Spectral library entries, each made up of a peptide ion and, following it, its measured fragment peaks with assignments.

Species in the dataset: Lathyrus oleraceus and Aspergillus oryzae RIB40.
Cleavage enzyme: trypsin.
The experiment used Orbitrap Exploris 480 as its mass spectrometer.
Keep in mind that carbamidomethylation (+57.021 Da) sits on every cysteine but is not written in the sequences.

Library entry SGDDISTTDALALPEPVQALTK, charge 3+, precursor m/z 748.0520
#1 145.061 <2> [b2]
#2 147.114 <2> [y1]
#3 157.133 <2> [int AL-CO]
#4 169.134 <2>
#5 185.128 <2> [int AL]
#6 199.108 <15> [int PE-CO]
#7 227.103 <24> [int PE]
#8 248.160 <2> [y2]
#9 260.088 <3> [b3]
#10 325.187 <4> [int PVQ]
#11 375.115 <9> [b4]
#12 378.734 <10> [y7²⁺]
#13 396.223 <5> [int PVQA]
#14 423.225 <2> [int PEPV]
#15 432.281 <4> [y4]
#16 458.190 <2>
#17 460.204 <7> [a5]
#18 470.188 <2> [b5-H2O]
#19 476.198 <3>
#20 482.197 <3>
#21 488.199 <7> [b5]
#22 491.782 <24> [y9²⁺]
#23 509.310 <4> [int PVQAL]
#24 538.740 <2>
#25 548.324 <4> [y10²⁺]
#26 551.282 <2> [int PEPVQ]
#27 553.261 <2>
#28 560.340 <5> [y5]
#29 571.273 <3>
#30 575.233 <2> [b6]
#31 589.285 <4>
#32 610.357 <2> [int PVQALT]
#33 622.321 <5> [int PEPVQA]
#34 624.303 <2>
#35 642.311 <3>
#36 659.410 <3> [y6]
#37 660.316 <5>
#38 676.285 <2> [b7]
#39 707.414 <2>
#40 735.408 <7>
#41 756.463 <55> [y7]
#42 773.405 <2>
#43 818.437 <2>
#44 836.452 <4>
#45 867.496 <2> [y8-H2O]
#46 874.348 <2> [b9-H2O]
#47 885.507 <7> [y8]
#48 892.352 <7> [b9]
#49 927.371 <5>
#50 945.383 <9> [b10-H2O]
#51 946.367 <4>
#52 963.391 <22> [b10]
#53 964.367 <7>
#54 965.391 <2>
#55 982.558 <100> [y9]
#56 1034.429 <3>
#57 1040.452 <2>
#58 1058.462 <5> [b11-H2O]
#59 1076.474 <10> [b11]
#60 1095.646 <7> [y10]
#61 1111.495 <3>
#62 1129.500 <7> [b12-H2O]
#63 1147.511 <11> [b12]
#64 1166.676 <6> [y11]
Confidence: 0.99